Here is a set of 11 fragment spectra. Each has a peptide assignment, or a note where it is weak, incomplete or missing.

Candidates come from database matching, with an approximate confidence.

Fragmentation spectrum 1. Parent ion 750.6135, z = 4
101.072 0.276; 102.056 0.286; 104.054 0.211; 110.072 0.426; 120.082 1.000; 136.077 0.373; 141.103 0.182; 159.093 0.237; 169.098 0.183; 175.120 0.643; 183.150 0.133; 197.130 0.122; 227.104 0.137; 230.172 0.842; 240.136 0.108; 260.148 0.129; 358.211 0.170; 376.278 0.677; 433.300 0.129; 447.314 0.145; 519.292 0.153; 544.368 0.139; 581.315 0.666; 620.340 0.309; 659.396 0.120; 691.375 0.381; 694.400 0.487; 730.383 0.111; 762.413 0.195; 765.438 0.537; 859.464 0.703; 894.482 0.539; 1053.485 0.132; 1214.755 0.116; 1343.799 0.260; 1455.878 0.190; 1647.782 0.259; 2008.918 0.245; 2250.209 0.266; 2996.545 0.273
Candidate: (+229.16)-STYIAEPPFFQDFSMQPAATSASVR with a sodium ion in place of a proton (+21.982 Da); the site is not settled [90%]
Organism: Cupriavidus necator | Observed mass: 2998.425 Da
Identified fragments:
101.072 0.276 [imm. Q]; 102.056 0.286 [imm. E]; 104.054 0.211 [imm. M]; 110.072 0.426 [?]; 120.082 1.000 [imm. F]; 136.077 0.373 [imm. Y]; 141.103 0.182 [PA-CO internal]; 159.093 0.237 [?]; 169.098 0.183 [PA internal]; 175.120 0.643 [y1]; 183.150 0.133 [?]; 197.130 0.122 [?]; 227.104 0.137 [EP internal]; 230.172 0.842 [cleaved tag]; 240.136 0.108 [PAA internal]; 260.148 0.129 [y5++]; 358.211 0.170 [?]; 376.278 0.677 [?]; 433.300 0.129 [?]; 447.314 0.145 [?]; 519.292 0.153 [y5]; 544.368 0.139 [?]; 581.315 0.666 [b3]; 620.340 0.309 [y6]; 659.396 0.120 [?]; 691.375 0.381 [y7]; 694.400 0.487 [b4]; 730.383 0.111 [?]; 762.413 0.195 [y8]; 765.438 0.537 [b5]; 859.464 0.703 [y9]; 894.482 0.539 [b6]; 1053.485 0.132 [y19++]; 1214.755 0.116 [?]; 1343.799 0.260 [?]; 1455.878 0.190 [?]; 1647.782 0.259 [b12]; 2008.918 0.245 [y18]; 2250.209 0.266 [?]; 2996.545 0.273 [?]

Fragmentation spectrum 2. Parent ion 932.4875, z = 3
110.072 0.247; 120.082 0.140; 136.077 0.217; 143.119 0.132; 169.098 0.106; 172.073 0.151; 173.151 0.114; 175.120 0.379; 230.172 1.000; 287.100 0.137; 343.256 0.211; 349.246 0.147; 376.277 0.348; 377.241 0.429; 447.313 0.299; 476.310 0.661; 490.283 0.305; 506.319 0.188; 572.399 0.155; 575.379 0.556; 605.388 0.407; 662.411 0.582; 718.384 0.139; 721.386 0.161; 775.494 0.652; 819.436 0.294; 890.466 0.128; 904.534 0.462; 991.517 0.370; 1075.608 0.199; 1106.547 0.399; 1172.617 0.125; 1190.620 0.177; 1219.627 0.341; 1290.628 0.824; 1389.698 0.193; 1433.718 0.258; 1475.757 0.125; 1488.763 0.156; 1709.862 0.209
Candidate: (+229.16)-IYVGLENGDAVDVIDTATNQVTTR via the M+2 peak [99%]
Modifications: a TMT 6/10/11-plex tag on the N-terminus | Theoretical neutral mass: 2792.4395 Da | Organism: Cupriavidus necator | Observed mass: 2794.441 Da (M+2 peak) | Residues whose order the peaks leave open: N7-G8, A10-V11, N19-T23
Identified fragments:
110.072 0.247 [?]; 120.082 0.140 [?]; 136.077 0.217 [imm. Y]; 143.119 0.132 [?]; 169.098 0.106 [?]; 172.073 0.151 [NG internal]; 173.151 0.114 [?]; 175.120 0.379 [y1]; 230.172 1.000 [cleaved tag]; 287.100 0.137 [NGD internal]; 343.256 0.211 [b1]; 349.246 0.147 [?]; 376.277 0.348 [?]; 377.241 0.429 [?]; 447.313 0.299 [?]; 476.310 0.661 [?]; 490.283 0.305 [?]; 506.319 0.188 [b2]; 572.399 0.155 [?]; 575.379 0.556 [?]; 605.388 0.407 [b3]; 662.411 0.582 [b4]; 718.384 0.139 [y6]; 721.386 0.161 [?]; 775.494 0.652 [b5]; 819.436 0.294 [y7]; 890.466 0.128 [y8]; 904.534 0.462 [b6]; 991.517 0.370 [y9]; 1075.608 0.199 [b8]; 1106.547 0.399 [y10]; 1172.617 0.125 [b9-H2O]; 1190.620 0.177 [b9]; 1219.627 0.341 [y11]; 1290.628 0.824 [?]; 1389.698 0.193 [?]; 1433.718 0.258 [y13]; 1475.757 0.125 [b12]; 1488.763 0.156 [?]; 1709.862 0.209 [?]

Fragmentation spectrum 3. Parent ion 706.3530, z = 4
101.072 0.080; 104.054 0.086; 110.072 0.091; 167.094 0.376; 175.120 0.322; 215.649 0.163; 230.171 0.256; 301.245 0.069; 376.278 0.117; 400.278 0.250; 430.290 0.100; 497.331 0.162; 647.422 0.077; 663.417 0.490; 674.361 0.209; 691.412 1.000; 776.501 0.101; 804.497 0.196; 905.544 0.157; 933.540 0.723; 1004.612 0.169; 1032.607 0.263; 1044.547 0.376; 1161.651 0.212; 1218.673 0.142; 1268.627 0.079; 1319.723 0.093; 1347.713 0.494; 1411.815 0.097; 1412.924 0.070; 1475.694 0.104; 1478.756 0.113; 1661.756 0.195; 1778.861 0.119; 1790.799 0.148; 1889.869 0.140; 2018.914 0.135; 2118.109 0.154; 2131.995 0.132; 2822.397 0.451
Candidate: (+229.16)-VAPH(+57.02)LEVEGEMQGDAALDEDVRR [90%]
Modifications: a TMT 6/10/11-plex tag on the N-terminus and carbamidomethylation on H4 | Theoretical neutral mass: 2821.3868 Da | Organism: Cupriavidus necator | Observed mass: 2821.383 Da | Residues whose order the peaks leave open: V1-A2, Q12-D14, A15-D18, E19-D20, V21-R22
Identified fragments:
101.072 0.080 [imm. Q]; 104.054 0.086 [imm. M]; 110.072 0.091 [imm. H]; 167.094 0.376 [?]; 175.120 0.322 [y1]; 215.649 0.163 [y3++]; 230.171 0.256 [cleaved tag]; 301.245 0.069 [a1]; 376.278 0.117 [?]; 400.278 0.250 [b2]; 430.290 0.100 [y3]; 497.331 0.162 [b3]; 647.422 0.077 [?]; 663.417 0.490 [a4]; 674.361 0.209 [y5]; 691.412 1.000 [b4]; 776.501 0.101 [a5]; 804.497 0.196 [b5]; 905.544 0.157 [a6]; 933.540 0.723 [b6]; 1004.612 0.169 [a7]; 1032.607 0.263 [b7]; 1044.547 0.376 [y9]; 1161.651 0.212 [b8]; 1218.673 0.142 [b9]; 1268.627 0.079 [?]; 1319.723 0.093 [a10]; 1347.713 0.494 [b10]; 1411.815 0.097 [?]; 1412.924 0.070 [?]; 1475.694 0.104 [y13]; 1478.756 0.113 [b11]; 1661.756 0.195 [y15]; 1778.861 0.119 [b14]; 1790.799 0.148 [y16]; 1889.869 0.140 [y17]; 2018.914 0.135 [y18]; 2118.109 0.154 [?]; 2131.995 0.132 [y19]; 2822.397 0.451 [parent]

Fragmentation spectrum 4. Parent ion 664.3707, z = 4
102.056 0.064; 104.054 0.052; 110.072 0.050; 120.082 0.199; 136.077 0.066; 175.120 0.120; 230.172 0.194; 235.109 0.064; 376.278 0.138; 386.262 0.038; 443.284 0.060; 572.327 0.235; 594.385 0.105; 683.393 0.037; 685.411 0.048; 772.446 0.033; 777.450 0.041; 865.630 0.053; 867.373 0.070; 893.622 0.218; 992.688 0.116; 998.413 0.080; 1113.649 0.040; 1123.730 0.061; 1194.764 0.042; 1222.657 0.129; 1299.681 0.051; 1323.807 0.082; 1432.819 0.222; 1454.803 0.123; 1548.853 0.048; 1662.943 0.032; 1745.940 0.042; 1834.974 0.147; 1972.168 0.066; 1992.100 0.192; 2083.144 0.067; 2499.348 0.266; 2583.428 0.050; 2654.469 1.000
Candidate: unassigned
Observed mass: 2653.454 Da

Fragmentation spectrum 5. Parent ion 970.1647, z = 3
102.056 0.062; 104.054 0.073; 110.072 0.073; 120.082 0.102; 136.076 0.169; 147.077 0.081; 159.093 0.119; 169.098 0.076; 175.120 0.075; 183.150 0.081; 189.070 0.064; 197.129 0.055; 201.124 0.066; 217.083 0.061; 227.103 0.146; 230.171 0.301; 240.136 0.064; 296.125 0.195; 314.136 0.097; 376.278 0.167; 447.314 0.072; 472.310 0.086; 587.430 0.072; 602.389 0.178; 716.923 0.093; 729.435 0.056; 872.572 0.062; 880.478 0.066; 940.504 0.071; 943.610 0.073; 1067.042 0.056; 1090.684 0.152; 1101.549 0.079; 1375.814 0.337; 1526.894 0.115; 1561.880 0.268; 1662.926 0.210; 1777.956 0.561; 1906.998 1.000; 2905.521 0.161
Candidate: (+229.16)-K(+229.16)VWAFLGDGETDEPESLGAIGMAG [99%]
Modifications: a TMT 6/10/11-plex tag on the N-terminus and a TMT 6/10/11-plex tag on K1 | Theoretical neutral mass: 2907.4730 Da | Organism: Cupriavidus necator | Observed mass: 2907.472 Da | Residues whose order the peaks leave open: V2-W3, G7-D8, P14-E15, S16-M22, A23-G24
Identified fragments:
102.056 0.062 [imm. E]; 104.054 0.073 [imm. M]; 110.072 0.073 [?]; 120.082 0.102 [imm. F]; 136.076 0.169 [?]; 147.077 0.081 [y2]; 159.093 0.119 [imm. W]; 169.098 0.076 [?]; 175.120 0.075 [?]; 183.150 0.081 [?]; 189.070 0.064 [GM internal]; 197.129 0.055 [?]; 201.124 0.066 [SL internal]; 217.083 0.061 [TD internal]; 227.103 0.146 [EP internal]; 230.171 0.301 [cleaved tag]; 240.136 0.064 [?]; 296.125 0.195 [PES-H2O internal]; 314.136 0.097 [PES internal]; 376.278 0.167 [?]; 447.314 0.072 [?]; 472.310 0.086 [b4++]; 587.430 0.072 [b1]; 602.389 0.178 [b6++]; 716.923 0.093 [b9++]; 729.435 0.056 [?]; 872.572 0.062 [b3]; 880.478 0.066 [b12-H2O++]; 940.504 0.071 [?]; 943.610 0.073 [b4]; 1067.042 0.056 [b15++]; 1090.684 0.152 [b5]; 1101.549 0.079 [?]; 1375.814 0.337 [b8]; 1526.894 0.115 [?]; 1561.880 0.268 [b10]; 1662.926 0.210 [b11]; 1777.956 0.561 [b12]; 1906.998 1.000 [b13]; 2905.521 0.161 [?]

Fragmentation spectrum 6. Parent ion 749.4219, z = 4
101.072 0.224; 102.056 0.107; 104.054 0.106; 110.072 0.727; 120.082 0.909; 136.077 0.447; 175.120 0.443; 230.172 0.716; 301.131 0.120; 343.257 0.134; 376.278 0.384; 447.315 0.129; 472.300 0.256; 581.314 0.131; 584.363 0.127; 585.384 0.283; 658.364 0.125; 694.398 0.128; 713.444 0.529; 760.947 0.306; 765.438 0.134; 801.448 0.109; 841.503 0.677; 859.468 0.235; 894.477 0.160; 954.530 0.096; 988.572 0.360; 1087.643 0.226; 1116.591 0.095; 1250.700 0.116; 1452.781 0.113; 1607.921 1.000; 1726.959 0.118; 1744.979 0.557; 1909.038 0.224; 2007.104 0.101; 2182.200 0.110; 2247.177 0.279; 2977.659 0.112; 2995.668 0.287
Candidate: (+229.16)-LQ(+0.98)LQQFVYHSGTLMK(+229.16)PIYAAAR [99%]
Modifications: a TMT 6/10/11-plex tag on the N-terminus, deamidation on Q2 and a TMT 6/10/11-plex tag on K15 | Theoretical neutral mass: 2993.6567 Da | Organism: Cupriavidus necator | Observed mass: 2993.658 Da | Residues whose order the peaks leave open: G11-A21
Identified fragments:
101.072 0.224 [imm. Q]; 102.056 0.107 [?]; 104.054 0.106 [imm. M]; 110.072 0.727 [imm. H]; 120.082 0.909 [imm. F]; 136.077 0.447 [imm. Y]; 175.120 0.443 [y1]; 230.172 0.716 [cleaved tag]; 301.131 0.120 [YH internal]; 343.257 0.134 [b1]; 376.278 0.384 [?]; 447.315 0.129 [?]; 472.300 0.256 [b2]; 581.314 0.131 [?]; 584.363 0.127 [?]; 585.384 0.283 [b3]; 658.364 0.125 [?]; 694.398 0.128 [?]; 713.444 0.529 [b4]; 760.947 0.306 [y12++]; 765.438 0.134 [?]; 801.448 0.109 [?]; 841.503 0.677 [b5]; 859.468 0.235 [?]; 894.477 0.160 [?]; 954.530 0.096 [y15++]; 988.572 0.360 [b6]; 1087.643 0.226 [b7]; 1116.591 0.095 [?]; 1250.700 0.116 [b8]; 1452.781 0.113 [?]; 1607.921 1.000 [y13]; 1726.959 0.118 [y14-H2O]; 1744.979 0.557 [y14]; 1909.038 0.224 [?]; 2007.104 0.101 [y16]; 2182.200 0.110 [?]; 2247.177 0.279 [?]; 2977.659 0.112 [?]; 2995.668 0.287 [?]

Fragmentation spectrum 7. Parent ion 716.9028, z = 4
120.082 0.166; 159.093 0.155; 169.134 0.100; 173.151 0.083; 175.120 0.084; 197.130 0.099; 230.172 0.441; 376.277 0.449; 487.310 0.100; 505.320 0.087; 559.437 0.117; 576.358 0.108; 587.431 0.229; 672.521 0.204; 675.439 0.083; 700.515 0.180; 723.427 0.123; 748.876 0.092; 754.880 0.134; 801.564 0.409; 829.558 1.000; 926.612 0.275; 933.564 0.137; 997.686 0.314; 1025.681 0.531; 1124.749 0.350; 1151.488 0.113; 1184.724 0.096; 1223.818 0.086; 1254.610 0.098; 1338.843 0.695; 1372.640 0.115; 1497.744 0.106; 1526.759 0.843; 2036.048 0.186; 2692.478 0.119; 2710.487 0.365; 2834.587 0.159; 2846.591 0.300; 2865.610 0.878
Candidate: no confident match
Observed mass: 2863.582 Da

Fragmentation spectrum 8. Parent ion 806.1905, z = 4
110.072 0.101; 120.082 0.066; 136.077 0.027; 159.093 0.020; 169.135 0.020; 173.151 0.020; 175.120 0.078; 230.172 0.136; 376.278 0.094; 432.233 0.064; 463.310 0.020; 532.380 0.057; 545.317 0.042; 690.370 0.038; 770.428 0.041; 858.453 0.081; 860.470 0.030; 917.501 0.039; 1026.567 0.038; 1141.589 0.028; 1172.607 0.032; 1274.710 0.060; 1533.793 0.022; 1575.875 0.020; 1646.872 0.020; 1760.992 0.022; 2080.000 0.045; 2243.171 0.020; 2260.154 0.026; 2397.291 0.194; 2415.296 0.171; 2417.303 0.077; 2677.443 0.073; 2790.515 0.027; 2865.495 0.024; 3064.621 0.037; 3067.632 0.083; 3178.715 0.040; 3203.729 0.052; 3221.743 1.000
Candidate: not identified
Observed mass: 3220.733 Da

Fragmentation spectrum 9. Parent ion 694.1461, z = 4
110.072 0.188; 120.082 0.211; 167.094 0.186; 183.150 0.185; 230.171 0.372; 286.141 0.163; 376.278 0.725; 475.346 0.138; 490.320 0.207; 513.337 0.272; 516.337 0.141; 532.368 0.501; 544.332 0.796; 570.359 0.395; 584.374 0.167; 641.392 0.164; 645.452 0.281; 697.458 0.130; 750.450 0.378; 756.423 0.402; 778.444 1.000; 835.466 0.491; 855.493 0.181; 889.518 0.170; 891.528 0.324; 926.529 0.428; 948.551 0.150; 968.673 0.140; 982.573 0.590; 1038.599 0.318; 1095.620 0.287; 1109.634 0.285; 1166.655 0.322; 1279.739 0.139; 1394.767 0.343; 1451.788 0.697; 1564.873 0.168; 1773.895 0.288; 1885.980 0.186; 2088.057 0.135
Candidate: (+229.16)-TNVPH(+57.02)IFAIGDIVGQPMLAHK(+229.16) [45%]; else (+229.16)-TNVPHIFAIGDIVGQPM(+57.02)LAHK(+229.16) [20%]; else (+229.16)-TNVPHIFAIGDIVGQPMLAH(+57.02)K(+229.16) [5%]
Observed mass: 2772.555 Da
Identified fragments (best match):
110.072 0.188 [imm. H]; 120.082 0.211 [imm. F]; 167.094 0.186 [?]; 183.150 0.185 [?]; 230.171 0.372 [cleaved tag]; 286.141 0.163 [IGD internal]; 376.278 0.725 [y1]; 475.346 0.138 [?]; 490.320 0.207 [?]; 513.337 0.272 [y2]; 516.337 0.141 [a3]; 532.368 0.501 [?]; 544.332 0.796 [b3]; 570.359 0.395 [?]; 584.374 0.167 [y3]; 641.392 0.164 [?]; 645.452 0.281 [?]; 697.458 0.130 [y4]; 750.450 0.378 [?]; 756.423 0.402 [?]; 778.444 1.000 [?]; 835.466 0.491 [b5]; 855.493 0.181 [?]; 889.518 0.170 [?]; 891.528 0.324 [?]; 926.529 0.428 [?]; 948.551 0.150 [b6]; 968.673 0.140 [?]; 982.573 0.590 [?]; 1038.599 0.318 [?]; 1095.620 0.287 [b7]; 1109.634 0.285 [?]; 1166.655 0.322 [b8]; 1279.739 0.139 [b9]; 1394.767 0.343 [?]; 1451.788 0.697 [b11]; 1564.873 0.168 [b12]; 1773.895 0.288 [?]; 1885.980 0.186 [?]; 2088.057 0.135 [?]

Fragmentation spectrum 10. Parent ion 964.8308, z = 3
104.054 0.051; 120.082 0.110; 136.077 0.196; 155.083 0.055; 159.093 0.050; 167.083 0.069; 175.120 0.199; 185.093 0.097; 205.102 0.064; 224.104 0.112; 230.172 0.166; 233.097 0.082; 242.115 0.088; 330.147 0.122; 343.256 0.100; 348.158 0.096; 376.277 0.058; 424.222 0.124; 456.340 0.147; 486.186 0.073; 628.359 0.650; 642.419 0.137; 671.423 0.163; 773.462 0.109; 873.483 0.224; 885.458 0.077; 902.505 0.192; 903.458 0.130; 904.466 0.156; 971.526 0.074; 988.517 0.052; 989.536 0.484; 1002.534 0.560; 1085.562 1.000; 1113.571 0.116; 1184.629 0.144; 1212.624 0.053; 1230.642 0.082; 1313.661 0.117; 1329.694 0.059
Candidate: (+229.16)-LIWMESPGSVTM(+15.99)EVPDSDAIVAAAR via the M+2 peak [85%]
Modifications: a TMT 6/10/11-plex tag on the N-terminus and oxidation on M12 | Theoretical neutral mass: 2889.4455 Da | Organism: Cupriavidus necator | Observed mass: 2891.471 Da (M+2 peak) | Residues whose order the peaks leave open: P7-S9, V10-E13, S17-D18, A19-A24
Identified fragments:
104.054 0.051 [imm. M]; 120.082 0.110 [?]; 136.077 0.196 [?]; 155.083 0.055 [PG internal]; 159.093 0.050 [imm. W]; 167.083 0.069 [SP-H2O internal]; 175.120 0.199 [y1]; 185.093 0.097 [SP internal]; 205.102 0.064 [?]; 224.104 0.112 [SPG-H2O internal]; 230.172 0.166 [cleaved tag]; 233.097 0.082 [?]; 242.115 0.088 [SPG internal]; 330.147 0.122 [VTM(+15.99)-H2O internal]; 343.256 0.100 [b1]; 348.158 0.096 [VTM(+15.99) internal]; 376.277 0.058 [?]; 424.222 0.124 [?]; 456.340 0.147 [b2]; 486.186 0.073 [PDSDA internal]; 628.359 0.650 [?]; 642.419 0.137 [b3]; 671.423 0.163 [y7]; 773.462 0.109 [b4]; 873.483 0.224 [y9]; 885.458 0.077 [?]; 902.505 0.192 [b5]; 903.458 0.130 [?]; 904.466 0.156 [?]; 971.526 0.074 [b6-H2O]; 988.517 0.052 [y10]; 989.536 0.484 [b6]; 1002.534 0.560 [?]; 1085.562 1.000 [y11]; 1113.571 0.116 [?]; 1184.629 0.144 [y12]; 1212.624 0.053 [b9-H2O]; 1230.642 0.082 [b9]; 1313.661 0.117 [?]; 1329.694 0.059 [?]

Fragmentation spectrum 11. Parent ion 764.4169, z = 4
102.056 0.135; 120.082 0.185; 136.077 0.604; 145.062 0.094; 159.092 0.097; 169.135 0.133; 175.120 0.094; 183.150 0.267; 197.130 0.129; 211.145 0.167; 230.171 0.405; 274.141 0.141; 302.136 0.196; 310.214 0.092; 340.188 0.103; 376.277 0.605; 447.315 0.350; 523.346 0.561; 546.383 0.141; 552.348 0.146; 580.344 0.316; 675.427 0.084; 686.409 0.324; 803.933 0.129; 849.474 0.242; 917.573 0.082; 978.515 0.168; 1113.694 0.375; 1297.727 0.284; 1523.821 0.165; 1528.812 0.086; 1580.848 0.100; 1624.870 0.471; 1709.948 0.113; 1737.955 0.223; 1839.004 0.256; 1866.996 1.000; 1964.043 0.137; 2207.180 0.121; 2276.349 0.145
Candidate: (+229.16)-VGH(+57.02)IGLYRDPETLEPIEYYFK(+229.16) [70%]
Observed mass: 3053.638 Da
Identified fragments:
102.056 0.135 [imm. E]; 120.082 0.185 [imm. F]; 136.077 0.604 [imm. Y]; 145.062 0.094 [?]; 159.092 0.097 [?]; 169.135 0.133 [?]; 175.120 0.094 [?]; 183.150 0.267 [PI-CO internal]; 197.130 0.129 [?]; 211.145 0.167 [PI internal]; 230.171 0.405 [cleaved tag]; 274.141 0.141 [?]; 302.136 0.196 [?]; 310.214 0.092 [?]; 340.188 0.103 [LEP internal]; 376.277 0.605 [y1]; 447.315 0.350 [?]; 523.346 0.561 [y2]; 546.383 0.141 [?]; 552.348 0.146 [a3]; 580.344 0.316 [b3]; 675.427 0.084 [?]; 686.409 0.324 [y3]; 803.933 0.129 [b12-H2O++]; 849.474 0.242 [y4]; 917.573 0.082 [?]; 978.515 0.168 [y5]; 1113.694 0.375 [?]; 1297.727 0.284 [b9]; 1523.821 0.165 [b11]; 1528.812 0.086 [?]; 1580.848 0.100 [?]; 1624.870 0.471 [b12]; 1709.948 0.113 [?]; 1737.955 0.223 [b13]; 1839.004 0.256 [a14]; 1866.996 1.000 [b14]; 1964.043 0.137 [b15]; 2207.180 0.121 [?]; 2276.349 0.145 [?]

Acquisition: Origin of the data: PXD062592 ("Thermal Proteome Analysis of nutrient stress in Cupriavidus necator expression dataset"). This one is from Cupriavidus necator H16. The peptides result from digestion with trypsin. The mass spectrometer used for acquisition was Q Exactive. Fragments with a clear isotope pattern were recalculated as singly charged ions.